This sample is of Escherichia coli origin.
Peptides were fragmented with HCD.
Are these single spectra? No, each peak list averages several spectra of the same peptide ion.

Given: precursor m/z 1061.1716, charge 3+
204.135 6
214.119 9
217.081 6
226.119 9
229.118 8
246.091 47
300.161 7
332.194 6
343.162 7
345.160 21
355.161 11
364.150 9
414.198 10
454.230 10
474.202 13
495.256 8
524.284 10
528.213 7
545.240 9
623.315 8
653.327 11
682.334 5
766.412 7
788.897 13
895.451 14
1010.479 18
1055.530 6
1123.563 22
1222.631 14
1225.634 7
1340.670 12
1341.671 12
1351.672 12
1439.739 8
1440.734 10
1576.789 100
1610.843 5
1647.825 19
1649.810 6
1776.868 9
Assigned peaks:
y12-NH3+	1341.67
y12-H2O+	1340.67
y11++	623.32
b2+	229.12
y21++	1225.63
precursor-NH3+++	1055.53
Putative peptide: LDTLC[Carbamidomethyl]ELN[Deamidated]VMEQVYNLGHSTIMQSAWK, probability 30%; or LDTLC[Carbamidomethyl]ELNVMEQVYN[Deamidated]LGHSTIMQSAWK, probability 30%; or something unlisted, probability 40%